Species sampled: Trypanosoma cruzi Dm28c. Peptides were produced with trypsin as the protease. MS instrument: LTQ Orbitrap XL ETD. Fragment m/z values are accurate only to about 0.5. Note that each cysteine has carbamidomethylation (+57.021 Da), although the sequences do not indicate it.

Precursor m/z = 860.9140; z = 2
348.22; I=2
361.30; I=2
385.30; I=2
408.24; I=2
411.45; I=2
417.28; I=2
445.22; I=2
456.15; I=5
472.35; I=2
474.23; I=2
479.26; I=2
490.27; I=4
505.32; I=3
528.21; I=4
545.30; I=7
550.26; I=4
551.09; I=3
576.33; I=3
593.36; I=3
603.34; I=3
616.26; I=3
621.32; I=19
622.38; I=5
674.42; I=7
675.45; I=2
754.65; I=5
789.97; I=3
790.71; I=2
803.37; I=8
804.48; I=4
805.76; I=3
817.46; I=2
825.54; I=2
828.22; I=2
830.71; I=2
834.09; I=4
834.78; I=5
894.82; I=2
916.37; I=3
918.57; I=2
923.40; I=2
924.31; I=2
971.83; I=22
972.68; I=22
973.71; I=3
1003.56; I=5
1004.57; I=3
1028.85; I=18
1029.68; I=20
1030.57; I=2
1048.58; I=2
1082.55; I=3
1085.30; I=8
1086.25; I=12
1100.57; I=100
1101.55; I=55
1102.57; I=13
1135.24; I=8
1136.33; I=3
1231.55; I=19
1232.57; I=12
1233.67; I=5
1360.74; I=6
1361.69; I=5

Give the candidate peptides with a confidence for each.
AAAFEMPSLEEQELR
Chance of being right: 0.99

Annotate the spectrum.
y9 = 1100.57 | y9 M+1 = 1101.55 | b6 = 621.32 | y10 = 1231.55 | y10 M+1 = 1232.57 | y6 = 803.37 | y4 = 545.30 | y5 = 674.42 | y11 = 1360.74 | y11 M+1 = 1361.69 | b6 M+1 = 622.38 | y8 = 1003.56 | y6 M+1 = 804.48 | y4-NH3 = 528.21 | b5 = 490.27 | a6 = 593.36 | y9-H2O = 1082.55 | y13^2 = 789.97 | b6-H2O = 603.34 | y8 M+1 = 1004.57 | b5-H2O = 472.35 | y14^2 = 825.54 | b9 = 918.57 | y5 M+1 = 675.45 | y3 = 417.28 | b4 = 361.30

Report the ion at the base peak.
That peak, m/z 1100.57, is y9: the last 9 residues (PSLEEQELR), charge 1+.

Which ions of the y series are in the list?
y3, y4, y5, y6, y8, y9, y10, y11, y13 and y14.